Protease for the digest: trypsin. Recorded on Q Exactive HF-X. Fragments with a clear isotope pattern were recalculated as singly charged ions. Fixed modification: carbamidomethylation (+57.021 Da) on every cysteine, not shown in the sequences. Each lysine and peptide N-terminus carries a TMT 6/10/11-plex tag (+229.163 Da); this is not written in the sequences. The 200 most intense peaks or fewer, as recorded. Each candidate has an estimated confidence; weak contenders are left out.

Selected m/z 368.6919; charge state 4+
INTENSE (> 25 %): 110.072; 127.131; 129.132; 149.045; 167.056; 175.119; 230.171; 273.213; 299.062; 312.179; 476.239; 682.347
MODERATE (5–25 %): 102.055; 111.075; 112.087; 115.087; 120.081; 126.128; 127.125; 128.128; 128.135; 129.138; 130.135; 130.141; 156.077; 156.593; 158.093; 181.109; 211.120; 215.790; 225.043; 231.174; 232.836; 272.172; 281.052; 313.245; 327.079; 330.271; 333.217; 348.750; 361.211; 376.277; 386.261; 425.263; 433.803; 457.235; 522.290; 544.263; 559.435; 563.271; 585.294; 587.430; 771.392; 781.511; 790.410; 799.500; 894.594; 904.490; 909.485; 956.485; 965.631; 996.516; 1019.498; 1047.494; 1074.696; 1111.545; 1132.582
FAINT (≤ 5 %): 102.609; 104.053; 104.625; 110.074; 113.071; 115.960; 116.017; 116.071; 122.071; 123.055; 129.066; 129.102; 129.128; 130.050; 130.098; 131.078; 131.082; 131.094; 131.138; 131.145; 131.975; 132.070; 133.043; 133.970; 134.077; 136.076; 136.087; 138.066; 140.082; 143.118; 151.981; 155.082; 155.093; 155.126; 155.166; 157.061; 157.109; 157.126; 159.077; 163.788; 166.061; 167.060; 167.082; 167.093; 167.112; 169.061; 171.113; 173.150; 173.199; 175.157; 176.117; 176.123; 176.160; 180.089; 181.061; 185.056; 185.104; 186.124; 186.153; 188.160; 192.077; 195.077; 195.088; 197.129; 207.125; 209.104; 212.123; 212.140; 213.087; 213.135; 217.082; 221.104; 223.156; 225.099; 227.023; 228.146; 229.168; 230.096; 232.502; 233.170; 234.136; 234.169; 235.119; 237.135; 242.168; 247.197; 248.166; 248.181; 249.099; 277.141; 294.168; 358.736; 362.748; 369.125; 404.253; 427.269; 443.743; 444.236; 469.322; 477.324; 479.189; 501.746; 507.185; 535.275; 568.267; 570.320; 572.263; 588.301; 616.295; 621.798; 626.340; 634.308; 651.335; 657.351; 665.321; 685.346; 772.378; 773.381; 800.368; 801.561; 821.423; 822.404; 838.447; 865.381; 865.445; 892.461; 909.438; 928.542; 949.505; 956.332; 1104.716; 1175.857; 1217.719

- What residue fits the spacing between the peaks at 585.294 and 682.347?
  Gap: 97.053 | Match: proline (P) | Residue mass: 97.053

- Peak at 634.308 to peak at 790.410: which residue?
  Difference 156.102, in line with arginine (R) (residue mass 156.101).

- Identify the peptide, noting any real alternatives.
  MDSARPCLHR - 0.99

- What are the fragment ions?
  - y1 +R, 175.119
- y2 +H, 312.179
- y2(2+), 156.593
- y3 +L, 425.263
- y3(2+), 213.135
- y4 +C, 585.294
- y5 +P, 682.347
- y6 +R, 838.447
- y7 +A, 909.485
- y8 +S, 996.516
- y9 +D, 1111.545
- b1 +M, 361.211
- b2 +D, 476.239
- b3 +S, 563.271
- b4 +A, 634.308
- b5 +R, 790.410
- b6(2+) +P, 444.236
- b7 +C, 1047.494
- y1-18, 157.109
- y1-17, 158.093
- y2-18, 294.168
- y4-17, 568.267
- y5-17, 665.321
- y6-17, 821.423
- y7-17, 892.461
- b4-18, 616.295
- b5-17, 773.381
- a1, 333.217
- a3, 535.275
- a7, 1019.498
- imm. M, 104.053
- imm. H, 110.072
- imm. R-17, 112.087
- imm. C(cam), 133.043
- whole tag, 230.171
- reporter, 126.128
- reporter, 127.125
- reporter, 127.131
- reporter, 128.128
- reporter, 128.135
- reporter, 129.128
- reporter, 129.132
- reporter, 129.138
- reporter, 130.135
- reporter, 130.141
- reporter, 131.138
- reporter, 131.145
- imm. H isotope, 111.075
- y1 isotope, 176.123
- whole tag isotope, 231.174

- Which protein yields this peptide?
  Hamartin (TSC1, Q92574), residues 425 to 434.

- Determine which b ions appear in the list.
  b1, b2, b3, b4, b5, b6 and b7.

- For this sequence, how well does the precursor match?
  The theoretical value, m/z 368.6919, yields a relative error of -0.1 ppm.